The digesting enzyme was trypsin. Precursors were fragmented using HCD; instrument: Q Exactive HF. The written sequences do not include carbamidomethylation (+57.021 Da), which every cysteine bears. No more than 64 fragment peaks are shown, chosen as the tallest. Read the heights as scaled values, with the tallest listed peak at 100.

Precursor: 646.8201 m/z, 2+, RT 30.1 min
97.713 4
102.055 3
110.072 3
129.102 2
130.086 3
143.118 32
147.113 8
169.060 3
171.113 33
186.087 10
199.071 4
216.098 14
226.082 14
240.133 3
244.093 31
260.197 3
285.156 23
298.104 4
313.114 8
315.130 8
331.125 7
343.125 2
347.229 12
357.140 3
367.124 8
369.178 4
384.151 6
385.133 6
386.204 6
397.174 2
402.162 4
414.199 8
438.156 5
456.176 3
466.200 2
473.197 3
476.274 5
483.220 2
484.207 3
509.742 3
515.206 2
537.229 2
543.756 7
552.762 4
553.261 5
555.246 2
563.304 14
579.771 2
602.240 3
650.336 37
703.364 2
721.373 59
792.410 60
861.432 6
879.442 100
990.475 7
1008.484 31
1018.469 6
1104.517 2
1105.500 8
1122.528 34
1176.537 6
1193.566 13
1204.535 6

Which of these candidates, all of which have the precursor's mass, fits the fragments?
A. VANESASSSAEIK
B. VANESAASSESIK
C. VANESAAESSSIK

B, sequence VANESAASSESIK. Count the b and y ions that match: 11 for A, 15 for B and 13 for C.

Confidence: 99%
Assignments: 102.055 E immonium, 129.102 y(1)-18, 130.086 y(1)-17, 143.118 a(2), 147.113 y(1), 171.113 b(2), 186.087 int AN, 216.098 int NE-28, 226.082 int NE-18, 244.093 int NE, 260.197 y(2), 285.156 b(3), 313.114 int NES-18, 315.130 int ANE, 331.125 int NES, 347.229 y(3), 386.204 a(4), 397.174 b(4)-17, 402.162 int ANES, 414.199 b(4), 476.274 y(4), 483.220 b(5)-18, 484.207 b(5)-17, 552.762 y(11)-18^2, 553.261 y(11)-18^2+i, 555.246 b(6)-17, 563.304 y(5), 650.336 y(6), 703.364 y(7)-18, 721.373 y(7), 792.410 y(8), 861.432 y(9)-18, 879.442 y(9), 990.475 y(10)-18, 1008.484 y(10), 1104.517 y(11)-18, 1105.500 y(11)-17, 1122.528 y(11), 1176.537 y(12)-17, 1193.566 y(12)